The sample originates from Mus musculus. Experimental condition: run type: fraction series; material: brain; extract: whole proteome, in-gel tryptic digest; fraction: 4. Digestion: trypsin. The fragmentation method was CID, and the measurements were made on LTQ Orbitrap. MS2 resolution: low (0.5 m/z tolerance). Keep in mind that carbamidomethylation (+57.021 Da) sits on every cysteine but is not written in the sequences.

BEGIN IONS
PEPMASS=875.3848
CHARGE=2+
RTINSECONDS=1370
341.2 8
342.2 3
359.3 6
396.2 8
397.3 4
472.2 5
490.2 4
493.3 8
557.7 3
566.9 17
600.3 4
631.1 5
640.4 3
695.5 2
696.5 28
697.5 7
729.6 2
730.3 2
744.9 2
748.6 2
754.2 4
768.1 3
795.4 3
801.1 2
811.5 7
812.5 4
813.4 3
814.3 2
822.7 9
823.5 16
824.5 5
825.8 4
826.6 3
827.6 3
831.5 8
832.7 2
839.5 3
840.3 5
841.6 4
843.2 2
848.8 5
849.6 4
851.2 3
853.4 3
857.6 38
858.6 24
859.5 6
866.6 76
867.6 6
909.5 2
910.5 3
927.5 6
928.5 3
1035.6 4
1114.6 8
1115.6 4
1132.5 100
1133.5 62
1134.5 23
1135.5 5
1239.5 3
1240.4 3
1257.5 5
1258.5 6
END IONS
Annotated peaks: 341.2: b3-H2O | 359.3: b3 | 472.2: b4-H2O | 490.2: b4 | 493.3: y5 | 566.9: y11 2+ | 600.3: b5-H2O | 696.5: y13 2+ | 795.4: b7-NH3 | 823.5: y8 | 824.5: y8 isotope | 866.6: precursor-H2O 2+ | 909.5: b8-H2O | 910.5: b8-NH3 | 927.5: b8 | 928.5: b8 isotope | 1035.6: y10 | 1114.6: y11-H2O or a10 | 1132.5: y11 | 1133.5: y11 isotope | 1239.5: b11-H2O | 1257.5: b11
Proposed peptides: {"ENDMKPPDNTDSASTK": "very high"}
Modifications: none | Molecular formula: C69H112N20O31S | Monoisotopic mass: 1748.7523 Da | Mass error: +1.6 ppm | Bonds covered: 6 of 15 | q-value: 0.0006 | Species: Mus musculus | Residues the ladder does not order: E1-D3, P7-D8, N9-D11, S12-K16